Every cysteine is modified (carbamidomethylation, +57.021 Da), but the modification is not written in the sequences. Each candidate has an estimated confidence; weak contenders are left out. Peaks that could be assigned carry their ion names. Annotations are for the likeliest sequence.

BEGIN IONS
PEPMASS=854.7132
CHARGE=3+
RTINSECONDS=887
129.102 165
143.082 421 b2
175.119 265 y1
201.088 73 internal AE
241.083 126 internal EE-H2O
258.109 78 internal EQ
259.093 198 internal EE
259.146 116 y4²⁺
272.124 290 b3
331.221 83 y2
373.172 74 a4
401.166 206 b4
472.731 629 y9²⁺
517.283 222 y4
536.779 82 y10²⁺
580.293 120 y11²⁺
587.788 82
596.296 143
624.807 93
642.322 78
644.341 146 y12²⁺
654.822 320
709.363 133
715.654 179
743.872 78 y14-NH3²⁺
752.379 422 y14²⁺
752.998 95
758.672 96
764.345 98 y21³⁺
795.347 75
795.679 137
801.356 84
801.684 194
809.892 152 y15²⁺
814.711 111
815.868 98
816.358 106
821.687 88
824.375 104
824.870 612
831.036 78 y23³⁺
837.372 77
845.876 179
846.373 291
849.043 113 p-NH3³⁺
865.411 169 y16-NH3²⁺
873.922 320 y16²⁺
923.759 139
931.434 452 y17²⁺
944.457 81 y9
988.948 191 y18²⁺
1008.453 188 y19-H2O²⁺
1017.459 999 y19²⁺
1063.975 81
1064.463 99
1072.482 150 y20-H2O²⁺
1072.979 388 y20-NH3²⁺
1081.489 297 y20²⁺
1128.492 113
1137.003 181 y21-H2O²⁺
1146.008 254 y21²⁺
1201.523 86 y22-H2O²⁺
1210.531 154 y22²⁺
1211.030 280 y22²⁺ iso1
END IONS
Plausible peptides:
1. AAEEQGDDQDSEKSKPAGSDGERR - 0.99
Mods: none; Calculated mass: 2561.1226 Da; Error: -1.9 ppm; Matched intensity: 68%; Protein's organism: Homo sapiens; Measured neutral mass: 2561.118 Da

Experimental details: Source species: Homo sapiens. Conditions of this sample: clinical group: histologically normal; time: fetal; material: gut; extract: basic reversed-phase peptide fractionation; method: basic reversed-phase fractionation, LTQ Orbitrap Elite; fraction: 13. The sample was digested using trypsin. Fragmentation was done with HCD.